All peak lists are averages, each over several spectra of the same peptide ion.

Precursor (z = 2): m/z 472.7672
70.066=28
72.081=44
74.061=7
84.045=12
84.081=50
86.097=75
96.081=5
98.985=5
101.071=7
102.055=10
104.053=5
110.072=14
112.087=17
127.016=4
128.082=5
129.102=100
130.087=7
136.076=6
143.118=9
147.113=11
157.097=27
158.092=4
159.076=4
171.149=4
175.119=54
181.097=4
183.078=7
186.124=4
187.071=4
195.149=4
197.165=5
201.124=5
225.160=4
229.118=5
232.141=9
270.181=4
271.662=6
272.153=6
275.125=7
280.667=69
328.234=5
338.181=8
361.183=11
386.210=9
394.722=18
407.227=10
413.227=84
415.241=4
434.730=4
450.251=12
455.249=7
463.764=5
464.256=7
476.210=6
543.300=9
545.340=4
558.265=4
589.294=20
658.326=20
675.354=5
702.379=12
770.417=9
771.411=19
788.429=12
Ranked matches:
#1 GVLDQTRR | 0.98
Mods: none
Chemical formula: C38H69N15O13
Theoretical neutral mass: 943.5199 Da
Bond coverage: 4 of 7
From protein: Sulfate adenylyltransferase subunit 1 (cysN, P23845)
Peak labels: 175.119 y1, 280.667 y4^2, 675.354 y5, 338.181 y5^2, 394.722 y6^2, 157.097 b2, 270.181 b3, 770.417 b7, 158.092 y1-NH3, 415.241 y3-NH3, 543.300 y4-NH3, 271.662 y4-H2O^2, 272.153 y4-NH3^2, 658.326 y5-NH3, 771.411 y6-NH3, 386.210 y6-NH3^2, 129.102 a2, 463.764 precursor-H2O^2, 464.256 precursor-NH3^2, 201.124 int. LD-CO, 229.118 int. LD, 72.081 imm(V), 74.061 imm(T), 84.045 imm(Q-NH3), 86.097 imm(L/I), 101.071 imm(Q), 112.087 imm(R-NH3)

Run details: Organism of origin: Escherichia coli. For these spectra the fragmentation method was HCD.